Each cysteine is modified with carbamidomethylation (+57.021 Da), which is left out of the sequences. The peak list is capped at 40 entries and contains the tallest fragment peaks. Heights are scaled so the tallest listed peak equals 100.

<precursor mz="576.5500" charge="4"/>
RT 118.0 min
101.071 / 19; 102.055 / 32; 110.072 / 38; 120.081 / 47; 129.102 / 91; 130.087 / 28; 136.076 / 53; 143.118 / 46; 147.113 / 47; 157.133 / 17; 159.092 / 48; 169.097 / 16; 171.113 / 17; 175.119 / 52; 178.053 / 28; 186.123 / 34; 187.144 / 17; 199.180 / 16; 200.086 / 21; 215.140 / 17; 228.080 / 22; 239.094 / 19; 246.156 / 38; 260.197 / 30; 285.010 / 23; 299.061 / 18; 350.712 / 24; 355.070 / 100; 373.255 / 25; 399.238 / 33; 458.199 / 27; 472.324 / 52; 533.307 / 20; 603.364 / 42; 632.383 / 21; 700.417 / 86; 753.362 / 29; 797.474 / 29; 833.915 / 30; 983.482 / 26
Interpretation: ARDDYKTLINAEDPPMVVVR with an M+1 precursor (confidence 70%); else ARDDYKTLIN(deam)AEDPPMVVVR (confidence 20%)
Deamidation and a 13C precursor both add about 1 Da.
From protein: Ras GTPase-activating-like protein IQGAP1 (IQGAP1, P46940)
Neutral mass: 2302.171 Da (M+1 peak)
Annotation (first sequence):
- immonium E, 102.055
- immonium Y, 136.076
- y(1), 175.119
- y(6)++, 350.712
- y(3), 373.255
- y(7)++, 399.238
- b(4), 458.199
- y(4), 472.324
- y(5), 603.364
- y(6), 700.417
- b(13)++, 753.362
- y(7), 797.474

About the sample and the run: Species sampled: Homo sapiens. Protease: trypsin. Ions fragmented via HCD.